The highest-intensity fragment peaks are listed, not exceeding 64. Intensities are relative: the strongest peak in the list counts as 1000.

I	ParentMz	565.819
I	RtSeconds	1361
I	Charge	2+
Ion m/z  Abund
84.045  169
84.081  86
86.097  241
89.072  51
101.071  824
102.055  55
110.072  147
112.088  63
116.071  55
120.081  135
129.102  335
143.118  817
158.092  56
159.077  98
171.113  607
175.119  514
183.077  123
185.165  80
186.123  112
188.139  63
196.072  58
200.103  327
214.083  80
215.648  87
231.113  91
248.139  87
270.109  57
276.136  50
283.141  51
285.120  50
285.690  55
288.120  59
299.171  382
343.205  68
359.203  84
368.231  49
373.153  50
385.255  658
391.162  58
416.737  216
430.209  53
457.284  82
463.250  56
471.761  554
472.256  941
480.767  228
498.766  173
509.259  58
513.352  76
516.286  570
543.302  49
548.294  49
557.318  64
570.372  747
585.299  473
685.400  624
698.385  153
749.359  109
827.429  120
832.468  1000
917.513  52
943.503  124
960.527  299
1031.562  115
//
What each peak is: 175.119 y_1 +R; 385.255 y_3 +PL; 513.352 y_4 +K; 570.372 y_5 +G; 285.690 y_5(2+); 685.400 y_6 +D; 343.205 y_6(2+); 832.468 y_7 +F; 416.737 y_7(2+); 960.527 y_8 +Q; 480.767 y_8(2+); 1031.562 y_9 +A; 516.286 y_9(2+); 171.113 b_2 +VA; 299.171 b_3 +Q; 158.092 y_1-17; 368.231 y_3-17; 943.503 y_8-17; 471.761 y_8-18(2+); 472.256 y_8-17(2+); 143.118 a_2; 186.123 internal GK; 200.103 internal AQ; 248.139 internal QF-28; 276.136 internal QF; 391.162 internal QFD; 84.045 imm. Q-17; 84.081 imm. K-17; 86.097 imm. L/I; 101.071 imm. Q; 112.088 imm. R-17; 120.081 imm. F
Peptide: VAQFDGKPLR (prob. 99%)
Mods: none; Formula: C51H83N15O14; Theoretical neutral mass: 1129.6244 Da; Intensity explained: 77%; Bonds covered: 8 of 9; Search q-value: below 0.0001; From protein: Chaperone protein HtpG (htpG, Q0RIP0); Protein's organism: Frankia alni; Observed mass: 1129.623 Da; Order taken from the database: P8-L9

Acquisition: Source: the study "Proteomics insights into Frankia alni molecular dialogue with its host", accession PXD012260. Sampled organism(s): Frankia alni ACN14a. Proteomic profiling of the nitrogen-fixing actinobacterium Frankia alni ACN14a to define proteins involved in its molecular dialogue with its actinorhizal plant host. Sample details: strain: ACN14a. Proteolysis was carried out with trypsin. Data acquired on Q Exactive.